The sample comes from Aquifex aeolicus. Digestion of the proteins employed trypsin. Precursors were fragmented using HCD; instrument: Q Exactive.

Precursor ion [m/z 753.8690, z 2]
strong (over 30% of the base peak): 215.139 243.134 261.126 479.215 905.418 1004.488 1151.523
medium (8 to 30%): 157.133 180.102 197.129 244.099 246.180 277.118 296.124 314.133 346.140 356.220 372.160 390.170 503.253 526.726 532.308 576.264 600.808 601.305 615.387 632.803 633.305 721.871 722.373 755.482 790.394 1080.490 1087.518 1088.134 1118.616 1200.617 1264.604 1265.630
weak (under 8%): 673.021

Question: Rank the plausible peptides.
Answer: IEIM[+15.9949]VDEETGQVK (0.99)

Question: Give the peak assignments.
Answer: a2 = 215.139 | b2 = 243.134 | y2 = 246.180 | int(IM[+15.9949]) = 261.126 | b3 = 356.220 | int(EIM[+15.9949]-H2O) = 372.160 | int(EIM[+15.9949]) = 390.170 | b4 = 503.253 | y5 = 532.308 | y10++ = 576.264 | y11-CH4SO++ = 600.808 | y11++ = 632.803 | parent-CH4SO++ = 721.871 | parent-CH4SO++ isotope = 722.373 | y7 = 790.394 | y8 = 905.418 | y9 = 1004.488 | y10-CH4SO = 1087.518 | y10 = 1151.523 | y11 = 1264.604

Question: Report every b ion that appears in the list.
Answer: b2, b3 and b4.

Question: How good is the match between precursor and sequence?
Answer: theoretical_mz=753.8714; error=-3.2 ppm.